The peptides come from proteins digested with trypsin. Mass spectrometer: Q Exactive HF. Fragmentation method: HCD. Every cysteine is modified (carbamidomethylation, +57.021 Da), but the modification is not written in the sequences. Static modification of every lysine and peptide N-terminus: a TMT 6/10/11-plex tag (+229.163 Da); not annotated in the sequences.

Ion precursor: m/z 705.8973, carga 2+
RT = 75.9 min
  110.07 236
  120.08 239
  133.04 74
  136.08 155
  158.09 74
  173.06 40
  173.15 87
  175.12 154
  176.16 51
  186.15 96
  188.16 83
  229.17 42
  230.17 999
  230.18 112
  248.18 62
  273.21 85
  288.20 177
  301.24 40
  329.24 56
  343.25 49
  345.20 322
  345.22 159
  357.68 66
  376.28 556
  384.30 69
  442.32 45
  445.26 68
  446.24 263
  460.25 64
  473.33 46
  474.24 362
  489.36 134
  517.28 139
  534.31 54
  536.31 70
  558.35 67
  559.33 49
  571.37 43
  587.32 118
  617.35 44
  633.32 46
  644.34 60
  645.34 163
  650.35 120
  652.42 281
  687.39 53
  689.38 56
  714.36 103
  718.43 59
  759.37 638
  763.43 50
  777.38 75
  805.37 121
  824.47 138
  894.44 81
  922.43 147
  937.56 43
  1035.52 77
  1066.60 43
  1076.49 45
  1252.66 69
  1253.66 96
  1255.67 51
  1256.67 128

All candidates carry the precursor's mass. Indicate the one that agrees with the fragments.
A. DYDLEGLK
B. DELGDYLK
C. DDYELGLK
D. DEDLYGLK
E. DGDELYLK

It is B, DELGDYLK. Count of matched b and y ions: 6 for A, 13 for B, 6 for C, 8 for D and 8 for E.

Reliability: 0.99
Peak assignments: 230.17 -> intact tag | 759.37 -> b5 | 376.28 -> y1 | 474.24 -> b2 | 345.20 -> b1 | 652.42 -> y3 | 446.24 -> a2 | 136.08 -> imm. Y | 922.43 -> b6 | 824.47 -> y5 | 489.36 -> y2 | 587.32 -> b3 | 894.44 -> a6 | 1035.52 -> b7 | 644.34 -> b4 | 559.33 -> a3 | 937.56 -> y6 | 1066.60 -> y7 | 173.06 -> int. GD